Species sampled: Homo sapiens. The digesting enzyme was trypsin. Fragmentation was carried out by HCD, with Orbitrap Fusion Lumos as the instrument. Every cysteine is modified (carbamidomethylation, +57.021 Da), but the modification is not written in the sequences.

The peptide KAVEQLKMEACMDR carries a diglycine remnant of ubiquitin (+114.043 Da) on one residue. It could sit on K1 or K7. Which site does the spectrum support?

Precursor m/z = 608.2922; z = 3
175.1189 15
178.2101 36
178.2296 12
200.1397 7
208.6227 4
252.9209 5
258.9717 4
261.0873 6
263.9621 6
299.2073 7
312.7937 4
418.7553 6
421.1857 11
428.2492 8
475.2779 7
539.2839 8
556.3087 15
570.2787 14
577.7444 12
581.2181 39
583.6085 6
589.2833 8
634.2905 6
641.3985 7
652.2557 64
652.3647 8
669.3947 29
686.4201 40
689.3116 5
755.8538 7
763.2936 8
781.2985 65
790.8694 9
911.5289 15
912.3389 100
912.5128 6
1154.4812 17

Looking at b5 at 556.3087, b6 at 669.3947 and y8 at 1154.4812, the match is with K7, not with K1. Answer: K7 (KAVEQLK[+114.0429]MEACMDR).

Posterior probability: 99%
Labelled peaks: 175.1189 y1, 200.1397 b2, 299.2073 b3, 421.1857 y3, 428.2492 b4, 539.2839 b5-NH3, 556.3087 b5, 577.7444 y8++, 581.2181 y4, 634.2905 y9++, 641.3985 a6, 652.2557 y5, 652.3647 b6-NH3, 669.3947 b6, 689.3116 y10-H2O++, 763.2936 y6-H2O, 781.2985 y6, 911.5289 b7, 912.3389 y7, 1154.4812 y8